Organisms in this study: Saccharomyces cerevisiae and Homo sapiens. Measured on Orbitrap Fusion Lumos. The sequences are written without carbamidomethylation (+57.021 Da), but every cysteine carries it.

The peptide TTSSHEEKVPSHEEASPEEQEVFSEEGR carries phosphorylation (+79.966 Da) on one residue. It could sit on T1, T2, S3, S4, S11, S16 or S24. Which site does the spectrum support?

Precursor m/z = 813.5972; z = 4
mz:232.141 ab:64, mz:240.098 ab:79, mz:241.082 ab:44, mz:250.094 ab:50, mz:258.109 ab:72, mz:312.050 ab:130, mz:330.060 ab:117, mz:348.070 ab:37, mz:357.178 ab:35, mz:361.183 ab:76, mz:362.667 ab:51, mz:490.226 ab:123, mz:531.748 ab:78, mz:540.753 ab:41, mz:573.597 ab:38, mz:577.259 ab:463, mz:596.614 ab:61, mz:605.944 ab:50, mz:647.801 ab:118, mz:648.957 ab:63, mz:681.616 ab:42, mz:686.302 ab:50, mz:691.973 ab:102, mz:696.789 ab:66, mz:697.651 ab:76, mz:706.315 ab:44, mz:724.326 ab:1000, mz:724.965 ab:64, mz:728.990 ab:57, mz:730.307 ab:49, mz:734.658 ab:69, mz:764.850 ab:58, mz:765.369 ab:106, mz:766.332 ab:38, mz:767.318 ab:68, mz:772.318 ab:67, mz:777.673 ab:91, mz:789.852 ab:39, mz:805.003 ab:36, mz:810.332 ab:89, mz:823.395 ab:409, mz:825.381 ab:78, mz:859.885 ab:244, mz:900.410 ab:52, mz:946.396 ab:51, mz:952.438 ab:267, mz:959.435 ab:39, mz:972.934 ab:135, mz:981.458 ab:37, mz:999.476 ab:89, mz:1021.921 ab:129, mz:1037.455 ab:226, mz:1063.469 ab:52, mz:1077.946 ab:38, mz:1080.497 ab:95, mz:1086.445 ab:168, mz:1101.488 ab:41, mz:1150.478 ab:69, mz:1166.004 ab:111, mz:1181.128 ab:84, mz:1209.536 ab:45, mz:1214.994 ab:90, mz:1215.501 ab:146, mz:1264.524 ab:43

Take b14²⁺ at 789.852 and b15²⁺ at 825.381: this evidence fits S16 and not S11. The modification must be on S16, not on S24, to fit y5 at 577.259, y6 at 724.326 and y7 at 823.395. S16, not S4, is consistent with b7 at 772.318, b15²⁺ at 825.381 and b9 at 999.476. The peptide is TTSSHEEKVPSHEEAS(+79.97)PEEQEVFSEEGR; the site is S16.

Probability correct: 98%
Peak annotations: {"y2": 232.14, "int(EQ-H2O)": 240.10, "int(EQ)": 258.11, "int(QEV)": 357.18, "y3": 361.18, "y6²⁺": 362.67, "y4": 490.23, "y9-H2O²⁺": 531.75, "y9²⁺": 540.75, "y5": 577.26, "b18³⁺": 681.62, "y6-H2O": 706.32, "y6": 724.33, "b20³⁺": 767.32, "b7": 772.32, "b14²⁺": 789.85, "b21³⁺": 810.33, "y7": 823.40, "b15²⁺": 825.38, "b16-H3PO4²⁺": 859.89, "b8": 900.41, "y8": 952.44, "b18-H3PO4²⁺": 972.93, "b9-H2O": 981.46, "b9": 999.48, "b18²⁺": 1021.92, "b19-H3PO4²⁺": 1037.46, "y9-NH3": 1063.47, "y9": 1080.50, "b19²⁺": 1086.45, "b20-H3PO4²⁺": 1101.49, "b20²⁺": 1150.48, "b21-H3PO4²⁺": 1166.00, "y10": 1209.54, "b21²⁺": 1214.99, "b21²⁺+i": 1215.50, "b22²⁺": 1264.52}